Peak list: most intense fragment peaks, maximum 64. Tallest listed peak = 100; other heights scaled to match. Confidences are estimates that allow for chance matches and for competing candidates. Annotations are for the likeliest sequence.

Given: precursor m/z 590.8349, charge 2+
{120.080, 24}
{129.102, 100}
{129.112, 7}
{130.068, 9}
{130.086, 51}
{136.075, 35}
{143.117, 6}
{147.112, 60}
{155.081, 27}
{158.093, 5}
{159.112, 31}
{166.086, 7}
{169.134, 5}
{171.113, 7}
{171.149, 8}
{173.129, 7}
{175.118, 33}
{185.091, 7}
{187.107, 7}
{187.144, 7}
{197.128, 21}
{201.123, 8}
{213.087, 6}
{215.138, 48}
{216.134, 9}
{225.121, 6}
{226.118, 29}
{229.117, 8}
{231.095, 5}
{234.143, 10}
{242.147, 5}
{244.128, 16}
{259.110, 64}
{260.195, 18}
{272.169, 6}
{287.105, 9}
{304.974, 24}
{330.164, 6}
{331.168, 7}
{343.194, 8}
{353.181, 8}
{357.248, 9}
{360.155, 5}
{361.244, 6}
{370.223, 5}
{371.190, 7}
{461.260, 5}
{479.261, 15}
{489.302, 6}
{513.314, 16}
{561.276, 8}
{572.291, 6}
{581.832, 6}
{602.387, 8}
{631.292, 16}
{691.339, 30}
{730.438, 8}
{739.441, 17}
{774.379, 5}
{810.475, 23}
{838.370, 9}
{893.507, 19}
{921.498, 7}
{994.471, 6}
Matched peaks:
m/z 147.11: y1
m/z 260.20: y2
m/z 361.24: y3
m/z 489.30: y4
m/z 602.39: y5
m/z 739.44: y6
m/z 370.22: y6 2+
m/z 810.48: y7
m/z 371.19: b3
m/z 129.10: y1-H2O
m/z 130.09: y1-NH3
m/z 921.50: y8-NH3
m/z 461.26: y8-NH3 2+
m/z 225.12: b2-H2O
m/z 353.18: b3-H2O
m/z 561.28: b5-H2O
m/z 215.14: a2
m/z 343.19: a3
m/z 581.83: parent-H2O 2+
Best candidate: ELQAHIQTLK
Confidence: confident
Formula: C52H89N15O16 | Precursor error: -5.0 ppm | Intensity explained: 39% | Backbone bonds with an ion: 7 of 9 | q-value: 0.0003 | Protein: OTU domain-containing protein 6A (Otud6a, Q6IE21) | Organism: Mus musculus | Measured neutral mass: 1179.655 Da

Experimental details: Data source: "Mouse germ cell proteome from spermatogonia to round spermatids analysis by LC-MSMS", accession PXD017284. Sample: Mus musculus. Conditions of this sample: material: male germ cells; fraction: fraction 2. Enzyme used for proteolysis: trypsin. Recorded with HCD fragmentation (instrument: Q Exactive HF).